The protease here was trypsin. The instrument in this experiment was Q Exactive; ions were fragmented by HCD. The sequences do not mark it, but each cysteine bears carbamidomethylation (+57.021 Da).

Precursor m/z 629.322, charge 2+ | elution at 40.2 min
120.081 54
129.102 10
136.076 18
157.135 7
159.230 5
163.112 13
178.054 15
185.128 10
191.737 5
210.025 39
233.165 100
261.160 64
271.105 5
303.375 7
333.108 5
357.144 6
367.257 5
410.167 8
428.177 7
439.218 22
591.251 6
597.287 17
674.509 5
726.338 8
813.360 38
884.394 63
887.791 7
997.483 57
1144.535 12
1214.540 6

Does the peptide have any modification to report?
No, there is none to report.

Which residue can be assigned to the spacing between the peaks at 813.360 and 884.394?
The residue matching the gap of 71.034 is alanine (A), residue mass 71.037.

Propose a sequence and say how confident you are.
IFIASESAYEK (prob. 0.99)

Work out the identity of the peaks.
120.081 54 F immonium
129.102 10 y1-H2O
136.076 18 Y immonium
157.135 7 internal-IA-CO
159.230 5 none
163.112 13 none
178.054 15 none
185.128 10 internal-IA
191.737 5 none
210.025 39 none
233.165 100 a2
261.160 64 b2
271.105 5 none
303.375 7 none
333.108 5 none
357.144 6 none
367.257 5 none
410.167 8 none
428.177 7 none
439.218 22 y3
591.251 6 none
597.287 17 y5
674.509 5 none
726.338 8 y6
813.360 38 y7
884.394 63 y8
887.791 7 none
997.483 57 y9
1144.535 12 y10
1214.540 6 none

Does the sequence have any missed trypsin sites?
No, none.

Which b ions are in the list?
b2.